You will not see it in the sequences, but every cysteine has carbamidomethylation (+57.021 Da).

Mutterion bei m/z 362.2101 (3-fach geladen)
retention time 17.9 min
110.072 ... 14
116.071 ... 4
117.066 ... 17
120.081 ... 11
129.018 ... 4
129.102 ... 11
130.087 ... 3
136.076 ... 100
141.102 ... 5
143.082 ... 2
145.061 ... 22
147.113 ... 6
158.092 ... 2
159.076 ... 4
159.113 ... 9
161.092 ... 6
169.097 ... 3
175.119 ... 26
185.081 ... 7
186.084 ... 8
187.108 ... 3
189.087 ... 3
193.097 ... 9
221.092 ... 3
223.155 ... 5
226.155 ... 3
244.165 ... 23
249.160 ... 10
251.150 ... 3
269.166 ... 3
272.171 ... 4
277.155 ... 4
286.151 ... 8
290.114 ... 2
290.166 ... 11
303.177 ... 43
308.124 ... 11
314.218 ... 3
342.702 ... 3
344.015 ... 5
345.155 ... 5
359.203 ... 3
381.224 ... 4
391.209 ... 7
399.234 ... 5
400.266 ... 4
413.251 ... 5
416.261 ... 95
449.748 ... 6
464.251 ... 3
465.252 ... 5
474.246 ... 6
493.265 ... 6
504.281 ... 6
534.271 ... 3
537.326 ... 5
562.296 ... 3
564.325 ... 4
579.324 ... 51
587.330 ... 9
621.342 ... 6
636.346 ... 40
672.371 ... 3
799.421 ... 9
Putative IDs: {"K[+114.0429]VAPAPYPK": "confident, 98%"}
Modifications: a diglycine remnant of ubiquitin on K1; Chemical formula: C51H81N13O13; Monoisotopic mass: 1083.6077 Da; Precursor error: +0.7 ppm; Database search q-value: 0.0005; Source protein: 60S ribosomal protein L8 (A0A0F7SPL4); Protein positions: 10-18
Assigned peaks:
- y1-H2O, 129.102
- y1-NH3, 130.087
- imm. Y, 136.076
- y1, 147.113
- y2-H2O, 226.155
- y2, 244.165
- a2, 314.218
- b3, 413.251
- y4, 504.281
- y6, 672.371

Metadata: The sample is from Phaffia rhodozyma. Sample details: strain: CBS 6938; material: cells; time: 12 h culture; extract: K-ε-GG ubiquitin remnant peptide enrichment. Digestion: trypsin. Measured on Q Exactive HF-X (HCD).